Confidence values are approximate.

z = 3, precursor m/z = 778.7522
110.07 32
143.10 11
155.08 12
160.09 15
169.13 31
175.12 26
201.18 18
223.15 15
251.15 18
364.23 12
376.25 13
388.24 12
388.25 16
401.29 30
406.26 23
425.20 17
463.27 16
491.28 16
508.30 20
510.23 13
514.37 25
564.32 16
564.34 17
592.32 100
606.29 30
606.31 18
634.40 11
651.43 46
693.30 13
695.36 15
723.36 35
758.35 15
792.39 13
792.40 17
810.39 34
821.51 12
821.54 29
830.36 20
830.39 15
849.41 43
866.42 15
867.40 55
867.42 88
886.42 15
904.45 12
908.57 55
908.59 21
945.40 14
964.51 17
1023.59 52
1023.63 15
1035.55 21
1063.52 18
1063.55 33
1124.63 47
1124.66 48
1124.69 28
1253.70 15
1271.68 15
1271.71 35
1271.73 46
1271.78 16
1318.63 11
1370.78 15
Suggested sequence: (itraq8)-TGEMSGPVFTDSGIHIILR
Probability: 99%
Chemical formula: C96[13C]7H168N27[15N]O31S
Calculated mass: 2333.2356 Da
Precursor mass error: -0.4 ppm
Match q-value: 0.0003
Source protein: Peptidyl-prolyl cis-trans isomerase NIMA-interacting 1 (Pin1, Q9QUR7)
Order taken from the database: G13-I14
Annotated peaks: 175.12 is y1, 401.29 is y3, 514.37 is y4, 651.43 is y5, 821.54 is y7, 908.57 is y8, 1023.59 is y9, 1124.66 is y10, 1271.71 is y11, 1370.78 is y12, 406.26 is b1, 463.27 is b2, 592.32 is b3, 723.36 is b4, 810.39 is b5, 867.42 is b6, 1063.55 is b8, 634.40 is y5-NH3, 1253.70 is y11-H2O, 792.39 is b5-H2O, 849.41 is b6-H2O, 564.34 is a3, 155.08 is internal-GP, 251.15 is internal-IH, 364.23 is internal-IHI, 110.07 is imm. H

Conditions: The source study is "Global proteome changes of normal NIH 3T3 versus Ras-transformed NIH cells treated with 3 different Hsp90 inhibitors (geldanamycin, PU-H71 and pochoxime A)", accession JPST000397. The sample analysed here came from Mus musculus. Experimental condition: material: cultured fibroblast cells; time: 24 h treatment; medium: DMEM with 10% fetal bovine serum; mixed in run: normal NIH-3T3 and Ras-transformed NIH-3T3 cells treated with vehicle (DMSO), geldanamycin, PU-H71 or pochoxime A. Peptides were produced with trypsin as the protease. Instrument used: TripleTOF 5600.